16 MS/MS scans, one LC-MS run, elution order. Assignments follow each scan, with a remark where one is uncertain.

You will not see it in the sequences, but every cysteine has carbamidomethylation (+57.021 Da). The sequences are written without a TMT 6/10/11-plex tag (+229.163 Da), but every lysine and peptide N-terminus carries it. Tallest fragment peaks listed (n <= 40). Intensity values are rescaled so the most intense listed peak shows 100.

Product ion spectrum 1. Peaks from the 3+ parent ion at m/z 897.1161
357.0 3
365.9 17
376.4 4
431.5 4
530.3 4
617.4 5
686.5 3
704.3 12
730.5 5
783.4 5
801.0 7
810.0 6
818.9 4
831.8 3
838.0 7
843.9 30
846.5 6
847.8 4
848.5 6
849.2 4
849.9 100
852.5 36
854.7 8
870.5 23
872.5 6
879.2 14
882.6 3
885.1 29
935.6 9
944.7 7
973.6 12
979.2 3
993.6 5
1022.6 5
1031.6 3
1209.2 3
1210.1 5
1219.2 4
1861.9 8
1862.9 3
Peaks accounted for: y1 at 376.4, y4 at 730.5, y4++ at 365.9, y14++ at 818.9, y17++ at 993.6, b3 at 530.3, b4 at 617.4, b5 at 704.3, b7 at 872.5, b16++ at 879.2, y14-H2O++ at 810.0, y17-H3PO4++ at 944.7, y19-H3PO4++ at 1031.6, b16-H2O++ at 870.5, b18-H3PO4 at 1861.9, b18-H3PO4 isotope at 1862.9
Candidate peptides:
1) SNVSSPAT(+79.97)PTASSSSSTTPTRK (15%)
2) SNVSSPATPTASSS(+79.97)SSTTPTRK (10%)
3) SNVSSPATPTASSSSS(+79.97)TTPTRK (10%)
4) SNVSSPATPTASSSS(+79.97)STTPTRK (10%)
The peaks do not settle the modification site.

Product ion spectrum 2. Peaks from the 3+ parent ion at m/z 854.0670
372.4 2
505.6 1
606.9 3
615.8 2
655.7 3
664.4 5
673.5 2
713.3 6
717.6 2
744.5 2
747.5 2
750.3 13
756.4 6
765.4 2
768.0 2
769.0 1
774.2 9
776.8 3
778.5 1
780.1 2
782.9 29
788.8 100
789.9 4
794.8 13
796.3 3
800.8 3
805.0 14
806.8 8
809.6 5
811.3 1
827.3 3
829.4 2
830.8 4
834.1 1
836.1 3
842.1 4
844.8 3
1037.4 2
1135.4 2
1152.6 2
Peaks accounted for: y7 at 1135.4, b8++ at 713.3, y8-H3PO4 at 1152.6, b7-H3PO4++ at 606.9, b8-H3PO4++ at 664.4, b10-H3PO4++ at 765.4
Candidate peptides:
1) RKPSTS(+79.97)DDSDS(+79.97)NFEK (30%)
2) RKPS(+79.97)TSDDSDS(+79.97)NFEK (20%)
3) RKPSTS(+79.97)DDS(+79.97)DSNFEK (15%)
4) RKPST(+79.97)SDDSDS(+79.97)NFEK (15%)
The peaks do not settle the modification site.

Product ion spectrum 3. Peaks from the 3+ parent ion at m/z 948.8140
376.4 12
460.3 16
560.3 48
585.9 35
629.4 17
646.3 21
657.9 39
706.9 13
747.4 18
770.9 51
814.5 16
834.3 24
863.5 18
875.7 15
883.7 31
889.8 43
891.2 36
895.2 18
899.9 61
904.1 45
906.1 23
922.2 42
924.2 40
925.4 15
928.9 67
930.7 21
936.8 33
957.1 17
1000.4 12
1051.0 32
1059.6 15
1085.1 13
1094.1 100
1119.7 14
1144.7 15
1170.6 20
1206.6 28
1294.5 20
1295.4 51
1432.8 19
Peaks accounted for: y1 at 376.4, y3 at 560.3, y9++ at 706.9, y13++ at 928.9, b2 at 460.3, b4 at 646.3, b5 at 747.4, b6 at 834.3, b10 at 1206.6, b12 at 1432.8, b17++ at 1059.6, y4-H3PO4 at 629.4, y7-H3PO4 at 1170.6, y7-H3PO4++ at 585.9, y9-H3PO4++ at 657.9, y12-H3PO4++ at 814.5, y15-H3PO4++ at 957.1, b18-H3PO4++ at 1094.1, y11-H3PO4++ or y10++ at 770.9, y12++ or a7 at 863.5
Candidate peptides:
1) TESVTSGPMSPEGSPSKS(+79.97)PSK (85%)
2) TESVTSGPMSPEGS(+79.97)PSKSPSK (10%)
The peaks do not settle the modification site.

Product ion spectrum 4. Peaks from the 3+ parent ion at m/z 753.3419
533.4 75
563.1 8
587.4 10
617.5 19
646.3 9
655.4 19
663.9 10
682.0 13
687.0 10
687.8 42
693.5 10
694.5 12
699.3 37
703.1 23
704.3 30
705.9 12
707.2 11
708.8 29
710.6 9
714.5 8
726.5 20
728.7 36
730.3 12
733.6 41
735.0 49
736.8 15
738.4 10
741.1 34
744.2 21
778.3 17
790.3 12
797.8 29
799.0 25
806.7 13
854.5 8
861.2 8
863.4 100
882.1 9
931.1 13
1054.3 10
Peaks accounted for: y5 at 533.4, y6 at 646.3, y8 at 790.3, y9 at 861.2, b11++ at 699.3, b12++ at 735.0, b13++ at 778.3, b14++ at 806.7, b15++ at 863.4, b5-H2O at 707.2, b15-H2O++ at 854.5
Candidate peptides:
1) SSSM(+15.99)SS(+79.97)LTGAYASGIPSSSR (20%)
2) SSSM(+15.99)S(+79.97)SLTGAYASGIPSSSR (15%)
3) SSS(+79.97)M(+15.99)SSLTGAYASGIPSSSR (15%)
4) SSSM(+15.99)SSLTGAY(+79.97)ASGIPSSSR (10%)
The peaks do not settle the modification site.

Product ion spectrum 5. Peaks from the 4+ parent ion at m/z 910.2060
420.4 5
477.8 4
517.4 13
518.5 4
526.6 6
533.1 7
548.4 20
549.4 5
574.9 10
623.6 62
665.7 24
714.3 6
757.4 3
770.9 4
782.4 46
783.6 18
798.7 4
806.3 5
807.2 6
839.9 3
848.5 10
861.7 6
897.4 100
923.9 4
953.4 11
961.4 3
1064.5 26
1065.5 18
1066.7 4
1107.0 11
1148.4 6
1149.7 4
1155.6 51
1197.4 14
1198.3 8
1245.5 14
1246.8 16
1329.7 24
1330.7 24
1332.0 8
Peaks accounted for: y10 at 1148.4, y10++ at 574.9, y11 at 1245.5, y11++ at 623.6, y15++ at 848.5, y16++ at 897.4, y20++ at 1107.0, b5 at 782.4, b10 at 1329.7, b10++ at 665.7, b20++ at 1197.4, y9-H3PO4 at 953.4, b5 isotope at 783.6, b10 isotope at 1330.7
Candidate peptides:
1) APQQQPPPQQPPPPQPPPQQPPPPPSYS(+79.97)PAR (80%)
2) APQQQPPPQQPPPPQPPPQQPPPPPS(+79.97)YSPAR (10%)
The peaks do not settle the modification site.

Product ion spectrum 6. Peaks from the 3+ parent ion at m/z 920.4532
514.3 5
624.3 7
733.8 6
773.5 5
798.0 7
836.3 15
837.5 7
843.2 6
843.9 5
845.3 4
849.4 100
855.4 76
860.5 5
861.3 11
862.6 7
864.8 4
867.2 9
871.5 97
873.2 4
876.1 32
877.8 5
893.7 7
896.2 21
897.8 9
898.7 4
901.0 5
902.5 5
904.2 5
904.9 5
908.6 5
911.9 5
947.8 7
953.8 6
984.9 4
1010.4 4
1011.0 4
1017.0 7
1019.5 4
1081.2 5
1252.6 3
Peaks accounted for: y3 at 624.3, y5 at 836.3, y10++ at 798.0, y12++ at 897.8, y13++ at 947.8, b14++ at 1011.0, b3-H3PO4 at 514.3, b6-H3PO4 at 867.2, b15-H3PO4++ at 1019.5, y5 isotope at 837.5
Candidate peptides:
1) SS(+79.97)QSS(+79.97)VTVENASKPDFTK (20%)
2) SS(+79.97)QS(+79.97)SVTVENASKPDFTK (15%)
3) S(+79.97)SQSS(+79.97)VTVENASKPDFTK (15%)
4) S(+79.97)SQS(+79.97)SVTVENASKPDFTK (10%)
The peaks do not settle the modification site.

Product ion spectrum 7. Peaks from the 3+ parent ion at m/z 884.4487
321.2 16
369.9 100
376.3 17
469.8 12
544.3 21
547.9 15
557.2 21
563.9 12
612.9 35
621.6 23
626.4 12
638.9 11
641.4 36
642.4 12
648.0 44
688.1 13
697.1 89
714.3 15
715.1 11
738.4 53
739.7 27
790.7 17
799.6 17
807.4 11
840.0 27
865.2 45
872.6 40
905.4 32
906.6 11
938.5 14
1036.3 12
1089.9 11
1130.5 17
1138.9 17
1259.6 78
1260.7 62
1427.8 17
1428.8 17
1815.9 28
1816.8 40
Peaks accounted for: y1 at 376.3, y3 at 544.3, y4 at 641.4, y4++ at 321.2, y5 at 738.4, y5++ at 369.9, y6 at 905.4, y7 at 1036.3, y9++ at 612.9, y11++ at 697.1, b4 at 626.4, b9 at 1130.5, b10 at 1259.6, b12 at 1427.8, b12++ at 714.3, b20++ at 1138.9, y6-H3PO4 at 807.4, y7-H3PO4 at 938.5, y7-H3PO4++ at 469.8, y9-H3PO4++ at 563.9, b10-H2O++ at 621.6, b14-H2O++ at 799.6, b15-H2O++ at 865.2, b16-H3PO4 at 1815.9, b20-H3PO4++ at 1089.9, y11-H3PO4++ or y10++ at 648.0, y4 isotope at 642.4, b10 isotope at 1260.7, b12 isotope at 1428.8
Candidate peptides:
1) SPVLSNTTTEPASTMS(+79.97)PPPAK (95%)

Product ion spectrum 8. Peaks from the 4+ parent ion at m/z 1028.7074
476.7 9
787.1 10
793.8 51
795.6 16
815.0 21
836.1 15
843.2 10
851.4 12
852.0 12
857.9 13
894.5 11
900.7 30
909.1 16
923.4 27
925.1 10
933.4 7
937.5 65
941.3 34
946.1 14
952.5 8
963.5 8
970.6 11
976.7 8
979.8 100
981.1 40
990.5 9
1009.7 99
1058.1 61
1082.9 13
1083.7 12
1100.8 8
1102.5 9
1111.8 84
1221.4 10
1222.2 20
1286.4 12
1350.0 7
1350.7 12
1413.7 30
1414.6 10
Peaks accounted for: y7 at 952.5, y7++ at 476.7, y14++ at 851.4, y15++ at 909.1, y16++ at 937.5, y17++ at 981.1, y18++ at 1009.7, y19++ at 1082.9, y20++ at 1111.8, y22++ at 1221.4, y22+++ at 815.0, y23++ at 1286.4, y23+++ at 857.9, y24++ at 1350.0, y24+++ at 900.7, y25+++ at 933.4, y26+++ at 976.7, y28+++ at 1058.1, y29+++ at 1100.8, b7 at 941.3, b11 at 1413.7, b13++ at 836.1, b15++ at 946.1, b7-H2O at 923.4, b11 isotope at 1414.6
Candidate peptides:
1) QGSGS(+79.97)SQPM(+15.99)EVQEGYGFGSGDDPYSSAEPHVSGVK (45%)
2) QGS(+79.97)GSSQPM(+15.99)EVQEGYGFGSGDDPYSSAEPHVSGVK (40%)
3) QGSGSS(+79.97)QPM(+15.99)EVQEGYGFGSGDDPYSSAEPHVSGVK (15%)
The peaks do not settle the modification site.

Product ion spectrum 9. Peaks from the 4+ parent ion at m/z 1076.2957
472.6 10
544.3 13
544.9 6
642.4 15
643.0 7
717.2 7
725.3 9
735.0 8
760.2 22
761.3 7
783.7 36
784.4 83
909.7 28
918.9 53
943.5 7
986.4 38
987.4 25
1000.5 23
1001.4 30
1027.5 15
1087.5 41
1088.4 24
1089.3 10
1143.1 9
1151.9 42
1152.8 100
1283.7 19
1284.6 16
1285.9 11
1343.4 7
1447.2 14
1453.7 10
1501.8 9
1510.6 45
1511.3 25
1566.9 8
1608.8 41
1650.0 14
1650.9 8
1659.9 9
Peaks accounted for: y7 at 760.2, y9 at 986.4, y10 at 1087.5, y12 at 1283.7, y12++ at 642.4, y19++ at 1000.5, b10 at 1566.9, b10++ at 784.4, b13++ at 918.9, b24++ at 1510.6, b26++ at 1608.8, b5-H3PO4 at 943.5, b5-H3PO4++ at 472.6, b11-H3PO4++ at 783.7, b27-H2O++ at 1650.0, y5-H2O or y10++ at 544.3, b18-H3PO4++ or b17++ at 1151.9, y7 isotope at 761.3, y9 isotope at 987.4, y10 isotope at 1088.4, y12 isotope at 1284.6
Candidate peptides:
1) SSVKT(+79.97)PETVVPTAPELQPSTSTDQPVTPEPTSQATR (40%)
2) SS(+79.97)VKTPETVVPTAPELQPSTSTDQPVTPEPTSQATR (20%)
3) S(+79.97)SVKTPETVVPTAPELQPSTSTDQPVTPEPTSQATR (15%)
4) SSVKTPET(+79.97)VVPTAPELQPSTSTDQPVTPEPTSQATR (10%)
The peaks do not settle the modification site.

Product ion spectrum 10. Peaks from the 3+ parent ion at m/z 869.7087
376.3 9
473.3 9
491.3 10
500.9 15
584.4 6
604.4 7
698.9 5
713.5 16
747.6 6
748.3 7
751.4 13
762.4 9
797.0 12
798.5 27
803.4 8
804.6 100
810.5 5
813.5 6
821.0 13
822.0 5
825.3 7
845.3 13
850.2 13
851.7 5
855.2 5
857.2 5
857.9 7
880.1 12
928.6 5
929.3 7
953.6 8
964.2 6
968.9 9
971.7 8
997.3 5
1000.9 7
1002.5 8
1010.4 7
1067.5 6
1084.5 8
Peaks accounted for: y2 at 491.3, y3 at 604.4, y4 at 751.4, y7 at 1084.5, b11++ at 762.4, b15++ at 1002.5, y2-H2O at 473.3, y12-H3PO4++ at 825.3, b8-H3PO4++ at 500.9, b9-H3PO4++ at 584.4, b12-H2O++ at 797.0, b14-H3PO4++ at 880.1, b15-H3PO4++ at 953.6, y1 or y4++ at 376.3, b11-H3PO4++ or b5 at 713.5
Candidate peptides:
1) ATSSHFS(+79.97)AS(+79.97)EESMDFLDK (40%)
2) ATSS(+79.97)HFSAS(+79.97)EESMDFLDK (15%)
3) ATS(+79.97)SHFSAS(+79.97)EESMDFLDK (15%)
4) AT(+79.97)SSHFSAS(+79.97)EESMDFLDK (5%)
The peaks do not settle the modification site.

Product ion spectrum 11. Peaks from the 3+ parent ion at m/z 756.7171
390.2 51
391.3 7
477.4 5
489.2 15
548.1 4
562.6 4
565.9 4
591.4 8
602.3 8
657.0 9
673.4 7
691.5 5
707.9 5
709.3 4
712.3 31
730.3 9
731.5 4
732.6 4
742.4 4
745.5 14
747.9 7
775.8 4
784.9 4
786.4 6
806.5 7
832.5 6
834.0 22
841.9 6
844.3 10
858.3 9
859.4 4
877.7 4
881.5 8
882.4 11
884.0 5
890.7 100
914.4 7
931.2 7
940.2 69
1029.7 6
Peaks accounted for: y3 at 390.2, y4 at 489.2, y5 at 602.3, y6 at 730.3, y7 at 858.3, b4 at 673.4, b5 at 786.4, b6 at 914.4, b8++ at 565.9, b12++ at 834.0, b13++ at 890.7, b14++ at 940.2, y6-H2O at 712.3, b10-H3PO4++ at 657.0, b12-H3PO4++ at 784.9, y3 isotope at 391.3, y7 isotope at 859.4
Candidate peptides:
1) NLSELQDTS(+79.97)LQQLVSQR (85%)
2) NLSELQDT(+79.97)SLQQLVSQR (10%)
The peaks do not settle the modification site.

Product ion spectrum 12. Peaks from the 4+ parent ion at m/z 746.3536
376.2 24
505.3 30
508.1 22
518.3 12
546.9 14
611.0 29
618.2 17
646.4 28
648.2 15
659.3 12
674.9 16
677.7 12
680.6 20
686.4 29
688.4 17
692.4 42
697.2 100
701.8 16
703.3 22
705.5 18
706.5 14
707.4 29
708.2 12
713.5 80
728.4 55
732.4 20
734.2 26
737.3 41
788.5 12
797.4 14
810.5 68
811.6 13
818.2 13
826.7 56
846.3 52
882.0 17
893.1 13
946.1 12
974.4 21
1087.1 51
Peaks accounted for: y14++ at 818.2, y15++ at 846.3, y16++ at 882.0, y18++ at 946.1, y19++ at 974.4, y22++ at 1087.1, b6 at 810.5, b14++ at 674.9, y15-H3PO4++ at 797.4, b6 isotope at 811.6
Candidate peptides:
1) TPGVLLPGAGGAAGFGM(+15.99)TS(+79.97)PPPPTS(+79.97)PSR (55%)
2) TPGVLLPGAGGAAGFGM(+15.99)TS(+79.97)PPPPTSPS(+79.97)R (15%)
3) TPGVLLPGAGGAAGFGM(+15.99)T(+79.97)SPPPPTS(+79.97)PSR (5%)
4) TPGVLLPGAGGAAGFGM(+15.99)TS(+79.97)PPPPT(+79.97)SPSR (5%)
The peaks do not settle the modification site.

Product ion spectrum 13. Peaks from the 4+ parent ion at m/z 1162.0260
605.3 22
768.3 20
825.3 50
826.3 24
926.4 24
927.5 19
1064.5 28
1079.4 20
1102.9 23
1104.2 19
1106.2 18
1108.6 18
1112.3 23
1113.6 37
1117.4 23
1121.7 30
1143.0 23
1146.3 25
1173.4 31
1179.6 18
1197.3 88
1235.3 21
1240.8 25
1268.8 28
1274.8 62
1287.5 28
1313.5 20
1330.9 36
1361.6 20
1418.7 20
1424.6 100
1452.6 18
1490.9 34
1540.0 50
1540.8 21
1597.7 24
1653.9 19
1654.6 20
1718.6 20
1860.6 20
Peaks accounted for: y3 at 605.3, y4 at 768.3, y5 at 825.3, y6 at 926.4, y11 at 1452.6, b21++ at 1540.0, b23++ at 1653.9, b27++ at 1860.6, b17-H2O++ at 1287.5, b21-H3PO4++ at 1490.9, y5 isotope at 826.3
Candidate peptides:
1) KGELMENDQDAM(+15.99)EYS(+79.97)S(+79.97)EEEEVDLQTALTGYQTK (20%)
2) KGELM(+15.99)ENDQDAMEYSS(+79.97)EEEEVDLQT(+79.97)ALTGYQTK (20%)
3) KGELM(+15.99)ENDQDAMEYS(+79.97)S(+79.97)EEEEVDLQTALTGYQTK (20%)
4) KGELM(+15.99)ENDQDAMEYS(+79.97)SEEEEVDLQT(+79.97)ALTGYQTK (10%)
The peaks do not settle the modification site.

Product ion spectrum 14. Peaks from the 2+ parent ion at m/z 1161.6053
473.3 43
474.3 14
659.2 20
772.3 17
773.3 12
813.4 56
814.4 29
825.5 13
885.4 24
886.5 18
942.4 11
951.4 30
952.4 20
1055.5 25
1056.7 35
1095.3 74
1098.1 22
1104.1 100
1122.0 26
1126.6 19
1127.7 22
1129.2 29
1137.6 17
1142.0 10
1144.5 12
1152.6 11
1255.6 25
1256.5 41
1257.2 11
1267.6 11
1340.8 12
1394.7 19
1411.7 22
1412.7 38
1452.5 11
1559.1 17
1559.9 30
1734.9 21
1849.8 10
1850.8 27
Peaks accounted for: y2 at 473.3, y5 at 813.4, y9 at 1267.6, b4 at 659.2, b5 at 772.3, b6 at 885.4, b7 at 942.4, b8 at 1055.5, b9 at 1126.6, b10 at 1255.6, b15 at 1849.8, b12-H3PO4 at 1411.7, prec-H2O++ at 1152.6, y2 isotope at 474.3, y5 isotope at 814.4
Candidate peptides:
1) SVNEILGLAESS(+79.97)PNEPK (85%)
2) SVNEILGLAES(+79.97)SPNEPK (15%)
The peaks do not settle the modification site.

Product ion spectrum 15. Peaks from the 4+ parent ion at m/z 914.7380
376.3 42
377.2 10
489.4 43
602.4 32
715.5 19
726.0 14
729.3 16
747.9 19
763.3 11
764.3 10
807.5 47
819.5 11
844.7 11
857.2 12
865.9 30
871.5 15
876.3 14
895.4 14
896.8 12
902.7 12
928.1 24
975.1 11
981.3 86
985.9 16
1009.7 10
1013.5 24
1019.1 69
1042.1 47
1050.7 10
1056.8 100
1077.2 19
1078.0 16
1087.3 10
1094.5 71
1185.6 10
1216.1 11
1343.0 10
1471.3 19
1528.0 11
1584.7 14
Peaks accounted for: y1 at 376.3, y2 at 489.4, y3 at 602.4, y4 at 715.5, y5 at 844.7, b10++ at 729.3, b12++ at 807.5, b13++ at 871.5, b14++ at 928.1, b15++ at 985.9, b16++ at 1042.1, b19++ at 1185.6, b22++ at 1343.0, b24++ at 1471.3, b25++ at 1528.0, b26++ or y26-H2O++ at 1584.7, y1 isotope at 377.2
Candidate peptides:
1) LQEQHLSS(+79.97)PQGVQLDIASQSLDQEILLK (80%)
2) LQEQHLS(+79.97)SPQGVQLDIASQSLDQEILLK (20%)
The peaks do not settle the modification site.

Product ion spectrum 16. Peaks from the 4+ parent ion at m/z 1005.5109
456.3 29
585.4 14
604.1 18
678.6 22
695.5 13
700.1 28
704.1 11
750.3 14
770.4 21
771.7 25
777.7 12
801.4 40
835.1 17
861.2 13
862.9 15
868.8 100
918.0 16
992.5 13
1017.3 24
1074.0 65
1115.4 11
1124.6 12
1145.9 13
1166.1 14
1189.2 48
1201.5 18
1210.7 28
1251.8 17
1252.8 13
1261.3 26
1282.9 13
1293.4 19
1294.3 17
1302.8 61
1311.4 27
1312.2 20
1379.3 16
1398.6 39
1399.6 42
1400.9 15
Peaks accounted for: y4 at 456.3, y5 at 585.4, y7 at 770.4, y13 at 1398.6, y13++ at 700.1, y14++ at 750.3, b11++ at 704.1, b14++ at 861.2, b17++ at 1017.3, b18++ at 1074.0, b23++ at 1311.4, b15-H3PO4++ at 868.8, b22-H2O++ at 1251.8, y13 isotope at 1399.6
Candidate peptides:
1) RPSSVGELAS(+79.97)LGQELQAITTATTPSLDSEGQEPALR (30%)
2) RPSS(+79.97)VGELASLGQELQAITTATTPSLDSEGQEPALR (15%)
3) RPS(+79.97)SVGELASLGQELQAITTATTPSLDSEGQEPALR (15%)
4) RPSSVGELASLGQELQAITTATT(+79.97)PSLDSEGQEPALR (10%)
The peaks do not settle the modification site.

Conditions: The sample was taken from Homo sapiens. The study examines how short (3 h) amino acid withdrawal remodels the phosphoproteome of cytosolic and nuclear fractions of HEK293T cells. Fractionated samples from fed and starved cells were combined by TMT labelling, enriched for phosphopeptides and split into high-pH fractions. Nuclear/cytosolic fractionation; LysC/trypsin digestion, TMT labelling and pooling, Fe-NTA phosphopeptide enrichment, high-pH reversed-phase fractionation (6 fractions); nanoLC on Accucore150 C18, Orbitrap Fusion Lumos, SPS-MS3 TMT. Sample details: strain: HEK293T; material: cells; extract: phosphopeptide enrichment (Fe-NTA); fraction: 6. Protein digestion was performed with trypsin. Measured on Orbitrap Fusion Lumos (CID). The fragment scans are low resolution (about ±0.5 m/z).